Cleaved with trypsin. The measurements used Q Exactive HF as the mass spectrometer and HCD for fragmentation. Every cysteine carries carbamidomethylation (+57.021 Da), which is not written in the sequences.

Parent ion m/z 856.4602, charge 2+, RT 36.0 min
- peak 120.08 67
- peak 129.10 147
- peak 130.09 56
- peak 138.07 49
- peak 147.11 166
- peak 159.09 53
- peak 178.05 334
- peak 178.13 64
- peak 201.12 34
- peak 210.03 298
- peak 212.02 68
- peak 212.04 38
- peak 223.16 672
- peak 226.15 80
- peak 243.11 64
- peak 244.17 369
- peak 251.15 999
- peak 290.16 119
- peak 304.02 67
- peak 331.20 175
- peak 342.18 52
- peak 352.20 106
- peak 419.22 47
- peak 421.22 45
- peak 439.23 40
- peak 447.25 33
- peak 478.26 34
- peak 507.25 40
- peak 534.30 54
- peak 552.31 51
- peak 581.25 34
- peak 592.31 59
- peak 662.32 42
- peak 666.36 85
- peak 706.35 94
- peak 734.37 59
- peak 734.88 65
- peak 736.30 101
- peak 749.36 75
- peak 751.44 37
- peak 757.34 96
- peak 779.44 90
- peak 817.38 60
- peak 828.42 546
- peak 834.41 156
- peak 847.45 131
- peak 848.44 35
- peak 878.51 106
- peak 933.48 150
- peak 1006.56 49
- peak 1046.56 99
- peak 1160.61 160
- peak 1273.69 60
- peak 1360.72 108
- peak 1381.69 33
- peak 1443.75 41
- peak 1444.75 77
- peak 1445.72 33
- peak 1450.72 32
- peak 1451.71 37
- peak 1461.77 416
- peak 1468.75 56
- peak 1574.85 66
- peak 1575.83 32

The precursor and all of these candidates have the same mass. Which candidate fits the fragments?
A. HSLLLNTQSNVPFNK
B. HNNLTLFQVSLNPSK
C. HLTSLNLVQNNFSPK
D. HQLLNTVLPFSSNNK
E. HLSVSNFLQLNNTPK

Candidate C: HLTSLNLVQNNFSPK. The b and y ions that match come to 4 for A, 3 for B, 24 for C, 2 for D and 7 for E.

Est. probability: 0.99
Fragment annotation: immonium F = 120.08; y1-H2O = 129.10; y1-NH3 = 130.09; y1 = 147.11; int(SL) = 201.12; a2 = 223.16; y2-H2O = 226.15; int(QN) = 243.11; y2 = 244.17; b2 = 251.15; y3 = 331.20; int(VQN) = 342.18; b3 = 352.20; b4-H2O = 421.22; b4 = 439.23; y4 = 478.26; b5-H2O = 534.30; b5 = 552.31; y5 = 592.31; b6 = 666.36; y6 = 706.35; b13^2 = 734.88; b7 = 779.44; y7-NH3 = 817.38; y7 = 834.41; precursor-H2O^2 = 847.45; b8 = 878.51; y8 = 933.48; b9 = 1006.56; y9 = 1046.56; y10 = 1160.61; y11 = 1273.69; y12 = 1360.72; y13-H2O = 1443.75; y13-NH3 = 1444.75; y13 = 1461.77; b13 = 1468.75; y14 = 1574.85